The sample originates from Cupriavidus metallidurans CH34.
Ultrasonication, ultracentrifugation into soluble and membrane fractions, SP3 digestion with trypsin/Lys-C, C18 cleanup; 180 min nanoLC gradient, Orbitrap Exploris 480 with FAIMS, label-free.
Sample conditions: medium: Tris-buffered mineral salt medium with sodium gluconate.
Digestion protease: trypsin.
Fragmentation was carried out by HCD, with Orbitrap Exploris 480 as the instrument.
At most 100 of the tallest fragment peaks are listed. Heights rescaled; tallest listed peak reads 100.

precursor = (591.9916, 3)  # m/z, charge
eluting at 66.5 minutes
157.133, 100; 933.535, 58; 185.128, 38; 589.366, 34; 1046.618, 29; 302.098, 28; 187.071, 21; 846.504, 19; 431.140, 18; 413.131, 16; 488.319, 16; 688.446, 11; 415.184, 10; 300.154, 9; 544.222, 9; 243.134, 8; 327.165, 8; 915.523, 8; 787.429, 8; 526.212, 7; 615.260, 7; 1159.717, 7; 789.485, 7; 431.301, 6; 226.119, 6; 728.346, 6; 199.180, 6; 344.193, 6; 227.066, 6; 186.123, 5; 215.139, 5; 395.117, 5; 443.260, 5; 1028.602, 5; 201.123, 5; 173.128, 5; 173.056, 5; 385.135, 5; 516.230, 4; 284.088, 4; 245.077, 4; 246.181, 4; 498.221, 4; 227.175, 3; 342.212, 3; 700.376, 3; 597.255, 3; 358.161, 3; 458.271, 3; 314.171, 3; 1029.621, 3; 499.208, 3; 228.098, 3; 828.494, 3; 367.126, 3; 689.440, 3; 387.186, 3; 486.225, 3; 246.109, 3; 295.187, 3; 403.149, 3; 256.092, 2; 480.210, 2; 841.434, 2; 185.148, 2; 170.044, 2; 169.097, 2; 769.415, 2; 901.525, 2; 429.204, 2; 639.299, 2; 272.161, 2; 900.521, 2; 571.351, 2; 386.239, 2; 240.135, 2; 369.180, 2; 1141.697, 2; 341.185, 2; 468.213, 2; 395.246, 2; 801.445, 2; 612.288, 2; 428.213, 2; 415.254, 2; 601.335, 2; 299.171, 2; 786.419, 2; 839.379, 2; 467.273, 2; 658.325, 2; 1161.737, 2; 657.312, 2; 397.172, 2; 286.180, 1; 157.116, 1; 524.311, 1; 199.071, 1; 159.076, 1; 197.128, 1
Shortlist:
* ALEDGEIISGTVTGK[Carbamidomethyl]VK 80%
* ALEDGEIISGTVTGKVK[Carbamidomethyl] 10%
Localization is not certain.
Source protein: 30S ribosomal protein S1 (rpsA, Q1LQG8)
Organism: Cupriavidus metallidurans
Assignments under the best match: 157.133 [a2], 933.535 [y9], 185.128 [b2], 589.366 [y5], 1046.618 [y10], 302.098 [int. EDG], 187.071 [int. GE], 846.504 [y8], 431.140 [int. EDGE], 488.319 [y4], 415.184 [int. LEDG], 300.154 [int. GEI], 243.134 [int. LE], 915.523 [y9-H2O], 615.260 [b6], 1159.717 [y11], 789.485 [y7], 431.301 [y3], 728.346 [b7], 199.180 [int. II-CO], 344.193 [int. TGK[Carbamidomethyl]], 227.066 [int. ED-H2O], 215.139 [int. LE-CO], 443.260 [int. VTGK[Carbamidomethyl]], 1028.602 [y10-H2O], 201.123 [int. IS], 173.128 [int. IS-CO], 173.056 [int. DG], 284.088 [int. EDG-H2O], 245.077 [int. ED], 246.181 [y2], 227.175 [int. II], 342.212 [int. GK[Carbamidomethyl]V], 597.255 [b6-H2O], 358.161 [int. LED], 458.271 [y9-H2O 2+], 314.171 [b3], 228.098 [int. SGT-H2O], 828.494 [y8-H2O], 486.225 [b5], 246.109 [int. SGT], 295.187 [y5 2+], 841.434 [b8], 429.204 [b4], 571.351 [y5-H2O], 386.239 [y7-H2O 2+], 1141.697 [y11-H2O], 468.213 [b5-H2O], 395.246 [y7 2+], 786.419 [y15-H2O 2+], 467.273 [y9 2+], 286.180 [a3], 159.076 [int. GT]